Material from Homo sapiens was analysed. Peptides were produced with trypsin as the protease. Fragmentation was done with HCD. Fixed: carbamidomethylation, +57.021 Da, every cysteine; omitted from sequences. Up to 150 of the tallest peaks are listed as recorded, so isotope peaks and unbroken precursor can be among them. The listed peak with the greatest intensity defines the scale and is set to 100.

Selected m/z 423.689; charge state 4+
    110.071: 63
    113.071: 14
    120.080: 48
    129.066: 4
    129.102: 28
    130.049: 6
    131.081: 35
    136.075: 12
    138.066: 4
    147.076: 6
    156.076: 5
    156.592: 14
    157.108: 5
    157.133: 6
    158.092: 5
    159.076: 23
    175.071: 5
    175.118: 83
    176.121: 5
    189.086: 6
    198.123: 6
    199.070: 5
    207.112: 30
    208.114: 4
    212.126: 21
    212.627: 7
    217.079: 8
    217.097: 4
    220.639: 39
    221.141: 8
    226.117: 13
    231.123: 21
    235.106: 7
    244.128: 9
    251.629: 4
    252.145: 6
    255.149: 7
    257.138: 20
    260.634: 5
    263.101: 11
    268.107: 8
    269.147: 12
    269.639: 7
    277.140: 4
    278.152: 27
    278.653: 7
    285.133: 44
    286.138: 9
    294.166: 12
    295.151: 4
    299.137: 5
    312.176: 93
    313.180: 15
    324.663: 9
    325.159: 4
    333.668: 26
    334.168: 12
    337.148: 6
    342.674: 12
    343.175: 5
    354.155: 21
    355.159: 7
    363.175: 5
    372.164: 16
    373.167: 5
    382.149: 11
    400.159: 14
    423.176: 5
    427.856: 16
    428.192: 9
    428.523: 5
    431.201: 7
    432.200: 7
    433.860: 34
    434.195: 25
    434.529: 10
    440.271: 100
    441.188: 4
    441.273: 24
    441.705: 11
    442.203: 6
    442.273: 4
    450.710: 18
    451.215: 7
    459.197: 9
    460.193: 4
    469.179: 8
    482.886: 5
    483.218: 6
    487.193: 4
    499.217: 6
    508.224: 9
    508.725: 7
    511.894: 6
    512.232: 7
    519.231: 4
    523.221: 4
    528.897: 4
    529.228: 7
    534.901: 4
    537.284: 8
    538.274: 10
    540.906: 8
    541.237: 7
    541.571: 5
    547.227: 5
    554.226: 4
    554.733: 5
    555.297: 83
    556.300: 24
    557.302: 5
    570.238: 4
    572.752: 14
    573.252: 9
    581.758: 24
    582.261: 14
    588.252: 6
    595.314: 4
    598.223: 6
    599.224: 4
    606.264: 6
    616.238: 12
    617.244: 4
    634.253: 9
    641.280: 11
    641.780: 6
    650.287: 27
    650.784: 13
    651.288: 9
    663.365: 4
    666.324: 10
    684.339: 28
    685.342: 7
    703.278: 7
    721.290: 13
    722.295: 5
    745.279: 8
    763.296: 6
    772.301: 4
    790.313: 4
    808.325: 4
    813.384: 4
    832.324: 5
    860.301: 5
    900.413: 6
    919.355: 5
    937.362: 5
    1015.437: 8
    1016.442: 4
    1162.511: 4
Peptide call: ASSFHFDSEEN[Deamidated]KHR
Reliability: 99%
Elemental formula: C72H102N22O26 | Theoretical neutral mass: 1690.7336 Da | Cleavages seen: 13 of 13 | From protein: Transmembrane 4 L6 family member 20 (TM4SF20, Q53R12) | Protein's organism: Homo sapiens | Precursor neutral mass: 1690.727 Da
Fragment assignments:
Imm-H 110.071
Imm-F 120.080
a2 131.081
int. SS-CO 147.076
y2++ 156.592
y1-H2O 157.108
y1-NH3 158.092
b2 159.076
int. SS 175.071
y1 175.118
y1 isotope 176.121
int. SF-CO 207.112
int. SF-CO isotope 208.114
y3-NH3++ 212.126
y3-NH3++ isotope 212.627
int. SF-H2O 217.097
y3++ 220.639
y3++ isotope 221.141
int. SF 235.106
int. N[Deamidated]K 244.128
int. FH-CO 257.138
int. FD 263.101
y4-NH3++ 269.639
y4++ 278.152
y4++ isotope 278.653
int. FH 285.133
int. FH isotope 286.138
y2-H2O 294.166
y2-NH3 295.151
y2 312.176
y2 isotope 313.180
y5-H2O++ 333.668
y5-H2O++ isotope 334.168
y5++ 342.674
y5++ isotope 343.175
int. SFH-H2O 354.155
int. EN[Deamidated]K-H2O 355.159
int. SFH 372.164
int. EN[Deamidated]K 373.167
int. HFD 400.159
int. FHF 432.200
y10+++ 433.860
y10+++ isotope 434.195
y10+++ 2nd isotope 434.529
y3 440.271
y3 isotope 441.273
y7-H2O++ 441.705
y7-H2O++ isotope 442.203
y3 2nd isotope 442.273
y7++ 450.710
y7++ isotope 451.215
int. SSFH 459.197
y11+++ 482.886
y11+++ isotope 483.218
int. HFDS 487.193
y8-H2O++ 499.217
y8++ 508.224
y8++ isotope 508.725
y12+++ 511.894
y12+++ isotope 512.232
int. SFHF 519.231
y4-H2O 537.284
y4-NH3 538.274
y13+++ 540.906
y13+++ isotope 541.237
y13+++ 2nd isotope 541.571
int. FHFD 547.227
y4 555.297
y4 isotope 556.300
y4 2nd isotope 557.302
y9-H2O++ 572.752
y9-H2O++ isotope 573.252
y9++ 581.758
y9++ isotope 582.261
y10-H2O++ 641.280
y10-H2O++ isotope 641.780
y10++ 650.287
y10++ isotope 650.784
y10++ 2nd isotope 651.288
y5-H2O 666.324
y5 684.339
y5 isotope 685.342
y6 813.384
y7 900.413
y8 1015.437
y8 isotope 1016.442
y9 1162.511